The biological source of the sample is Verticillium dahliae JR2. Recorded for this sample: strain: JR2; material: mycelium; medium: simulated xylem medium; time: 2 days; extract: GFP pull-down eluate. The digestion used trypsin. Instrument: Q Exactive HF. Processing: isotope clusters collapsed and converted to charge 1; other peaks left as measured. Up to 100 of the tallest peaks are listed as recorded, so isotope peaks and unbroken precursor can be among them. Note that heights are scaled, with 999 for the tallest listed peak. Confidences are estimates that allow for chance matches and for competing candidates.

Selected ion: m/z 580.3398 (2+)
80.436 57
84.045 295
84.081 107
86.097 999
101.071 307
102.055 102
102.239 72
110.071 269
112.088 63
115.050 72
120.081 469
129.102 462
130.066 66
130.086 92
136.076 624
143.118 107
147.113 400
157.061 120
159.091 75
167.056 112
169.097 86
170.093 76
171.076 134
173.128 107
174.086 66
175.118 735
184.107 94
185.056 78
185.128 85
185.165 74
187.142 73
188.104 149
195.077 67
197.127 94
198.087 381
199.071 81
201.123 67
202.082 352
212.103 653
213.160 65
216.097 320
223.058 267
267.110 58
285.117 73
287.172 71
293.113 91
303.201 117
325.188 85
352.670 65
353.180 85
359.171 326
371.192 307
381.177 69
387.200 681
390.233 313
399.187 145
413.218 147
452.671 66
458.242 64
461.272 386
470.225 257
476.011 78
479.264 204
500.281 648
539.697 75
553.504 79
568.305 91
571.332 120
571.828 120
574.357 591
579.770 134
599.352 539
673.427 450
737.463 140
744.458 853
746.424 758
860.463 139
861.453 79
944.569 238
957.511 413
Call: QSSLAVIASGVK
P(correct): 0.99
PTMs: none | Molecular formula: C50H90N14O17 | Calculated mass: 1158.6608 Da | Mass error: +3.6 ppm | Matched intensity: 41% | Cleavages seen: 8 of 11 | From protein: Leukotriene A(4) hydrolase (BJF96_g2708, A0A2J8CB68) | Residues: 161-172 | Cleavage: one end was not made by the enzyme
Explained peaks: {"84.045": "immonium Q-NH3", "84.081": "immonium K-NH3", "86.097": "immonium L/I", "101.071": "a1+", "129.102": "y1-H2O+", "130.086": "y1-NH3+", "147.113": "y1+", "188.104": "a2+", "198.087": "b2-H2O+", "199.071": "b2-NH3+", "216.097": "b2+", "285.117": "b3-H2O+", "303.201": "y3+", "390.233": "y4+", "399.187": "b4-NH3+", "461.272": "y5+", "470.225": "b5-NH3+", "568.305": "b6-H2O+", "571.332": "parent-H2O++", "571.828": "parent-NH3++", "574.357": "y6+", "673.427": "y7+", "744.458": "y8+", "944.569": "y10+"}